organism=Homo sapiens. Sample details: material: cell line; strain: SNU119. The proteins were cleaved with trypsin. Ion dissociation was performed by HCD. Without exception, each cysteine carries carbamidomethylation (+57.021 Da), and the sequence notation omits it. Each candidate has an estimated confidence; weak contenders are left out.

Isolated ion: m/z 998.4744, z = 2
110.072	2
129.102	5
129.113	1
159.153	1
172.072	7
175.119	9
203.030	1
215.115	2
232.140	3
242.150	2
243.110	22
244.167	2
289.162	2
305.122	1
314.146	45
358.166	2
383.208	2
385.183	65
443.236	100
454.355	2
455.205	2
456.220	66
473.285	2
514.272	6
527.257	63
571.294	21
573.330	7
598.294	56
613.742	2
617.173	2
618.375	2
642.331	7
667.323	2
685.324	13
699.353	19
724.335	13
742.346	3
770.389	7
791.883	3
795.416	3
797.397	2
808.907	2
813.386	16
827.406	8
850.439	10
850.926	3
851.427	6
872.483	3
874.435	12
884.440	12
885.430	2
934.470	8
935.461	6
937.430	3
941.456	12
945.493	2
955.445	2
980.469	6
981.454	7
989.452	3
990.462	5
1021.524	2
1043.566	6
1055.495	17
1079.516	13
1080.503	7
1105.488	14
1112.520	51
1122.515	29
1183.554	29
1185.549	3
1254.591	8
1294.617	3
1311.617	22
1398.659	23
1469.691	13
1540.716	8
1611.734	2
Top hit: (carb)-GAAAAAAASGAAGGGGGGAGAGAPGGGR - secure
Chemical formula: C77H126N32O31; Theoretical neutral mass: 1994.9267 Da; Error: +3.8 ppm; Intensity explained: 78%; Organism: Homo sapiens; Precursor neutral mass: 1994.934 Da; Order taken from the database: G1-A2, A12-G15, P24-G25
Peak identities: 175.119 y1 | 232.140 y2 | 289.162 y3 | 443.236 y5 | 514.272 y6 | 571.294 y7 | 642.331 y8 | 699.353 y9 | 770.389 y10 | 827.406 y11 | 884.440 y12 | 1183.554 y17 | 1254.591 y18 | 1311.617 y19 | 1398.659 y20 | 1469.691 y21 | 1540.716 y22 | 172.072 b2 | 243.110 b3 | 314.146 b4 | 385.183 b5 | 456.220 b6 | 527.257 b7 | 598.294 b8 | 685.324 b9 | 742.346 b10 | 813.386 b11 | 1055.495 b15 | 1112.520 b16 | 981.454 y14-NH3 | 667.323 b9-H2O | 724.335 b10-H2O | 215.115 a3 | 129.113 R immonium